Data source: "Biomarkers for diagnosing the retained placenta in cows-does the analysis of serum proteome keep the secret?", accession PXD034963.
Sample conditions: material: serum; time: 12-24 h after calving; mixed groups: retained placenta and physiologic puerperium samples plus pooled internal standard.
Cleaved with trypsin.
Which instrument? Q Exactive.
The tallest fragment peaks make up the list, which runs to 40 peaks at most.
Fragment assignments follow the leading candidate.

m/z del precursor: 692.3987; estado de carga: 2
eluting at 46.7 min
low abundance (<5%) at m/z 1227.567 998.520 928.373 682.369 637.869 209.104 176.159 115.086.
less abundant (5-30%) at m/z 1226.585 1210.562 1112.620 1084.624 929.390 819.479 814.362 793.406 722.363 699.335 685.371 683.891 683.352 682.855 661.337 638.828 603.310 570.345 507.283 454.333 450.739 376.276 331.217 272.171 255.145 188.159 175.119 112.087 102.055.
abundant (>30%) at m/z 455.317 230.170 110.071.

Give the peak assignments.
y1 = 175.119, y2 = 272.171, y9 = 998.520, b6 2+ = 450.739, b7 2+ = 507.283, b8 = 1112.620, y2-NH3 = 255.145, a8 = 1084.624, parent-NH3 2+ = 683.891, imm(E) = 102.055, imm(R-NH3) = 112.087, tag ion = 230.170

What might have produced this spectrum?
(+229.16)-RGAEEQLVPR, probability 99%